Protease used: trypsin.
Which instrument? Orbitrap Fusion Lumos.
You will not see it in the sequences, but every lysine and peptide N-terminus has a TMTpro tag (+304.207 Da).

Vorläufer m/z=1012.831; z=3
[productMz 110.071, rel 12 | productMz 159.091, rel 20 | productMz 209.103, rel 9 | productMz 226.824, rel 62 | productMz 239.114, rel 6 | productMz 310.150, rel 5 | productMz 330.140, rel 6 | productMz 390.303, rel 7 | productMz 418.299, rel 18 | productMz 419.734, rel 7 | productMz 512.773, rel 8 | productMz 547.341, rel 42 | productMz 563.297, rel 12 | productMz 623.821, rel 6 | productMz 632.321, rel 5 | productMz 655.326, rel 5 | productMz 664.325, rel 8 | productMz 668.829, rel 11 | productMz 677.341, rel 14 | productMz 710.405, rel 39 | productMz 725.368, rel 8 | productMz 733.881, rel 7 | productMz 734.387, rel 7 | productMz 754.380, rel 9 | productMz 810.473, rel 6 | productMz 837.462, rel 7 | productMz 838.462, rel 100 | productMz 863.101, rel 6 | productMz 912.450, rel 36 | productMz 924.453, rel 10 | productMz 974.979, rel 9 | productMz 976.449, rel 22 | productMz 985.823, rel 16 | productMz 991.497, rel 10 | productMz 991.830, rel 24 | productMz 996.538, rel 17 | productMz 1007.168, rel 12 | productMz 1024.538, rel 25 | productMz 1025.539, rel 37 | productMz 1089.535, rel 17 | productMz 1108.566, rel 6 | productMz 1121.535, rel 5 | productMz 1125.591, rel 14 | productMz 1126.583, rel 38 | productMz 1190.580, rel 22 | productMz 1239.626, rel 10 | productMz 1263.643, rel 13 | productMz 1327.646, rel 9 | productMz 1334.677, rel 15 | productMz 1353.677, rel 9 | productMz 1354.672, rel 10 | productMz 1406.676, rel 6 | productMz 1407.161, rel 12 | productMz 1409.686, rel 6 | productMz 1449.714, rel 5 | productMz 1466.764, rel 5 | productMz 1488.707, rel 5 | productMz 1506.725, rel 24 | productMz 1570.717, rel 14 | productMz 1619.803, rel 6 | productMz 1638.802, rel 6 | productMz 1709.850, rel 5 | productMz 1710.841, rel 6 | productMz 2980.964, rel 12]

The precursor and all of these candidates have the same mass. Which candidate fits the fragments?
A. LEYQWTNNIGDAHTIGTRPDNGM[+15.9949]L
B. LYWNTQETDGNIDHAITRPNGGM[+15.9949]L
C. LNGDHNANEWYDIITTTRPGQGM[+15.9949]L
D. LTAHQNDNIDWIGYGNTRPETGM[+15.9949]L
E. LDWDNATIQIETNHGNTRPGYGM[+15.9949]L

LEYQWTNNIGDAHTIGTRPDNGM[+15.9949]L, option A. Matched b and y ions by option: 17 for A, 2 for B, 1 for C, 1 for D and 1 for E.

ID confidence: fairly high
Peak assignments: 976.449 y9, 1089.535 y10, 1190.580 y11, 1327.646 y12, 664.325 y12++, 1570.717 y15, 418.299 b1, 547.341 b2, 710.405 b3, 838.462 b4, 1024.538 b5, 1125.591 b6, 1239.626 b7, 1353.677 b8, 1466.764 b9, 1638.802 b11, 1709.850 b12, 754.380 y7-CH4SO, 912.450 y9-CH4SO, 1025.539 y10-CH4SO, 1126.583 y11-CH4SO, 1263.643 y12-CH4SO, 632.321 y12-CH4SO++, 655.326 y12-H2O++, 1334.677 y13-CH4SO, 1506.725 y15-CH4SO, 1619.803 y16-CH4SO, 1108.566 b6-NH3, 1449.714 b9-NH3, 390.303 a1, 810.473 a4, 991.497 parent-CH4SO+++, 1007.168 parent-NH3+++, 209.103 internal-AH, 239.114 internal-HT, 310.150 internal-AHT, 330.140 internal-TNN, 110.071 immonium H, 159.091 immonium W, 991.830 parent-CH4SO+++ isotope, 1354.672 b8 isotope, 1710.841 b12 isotope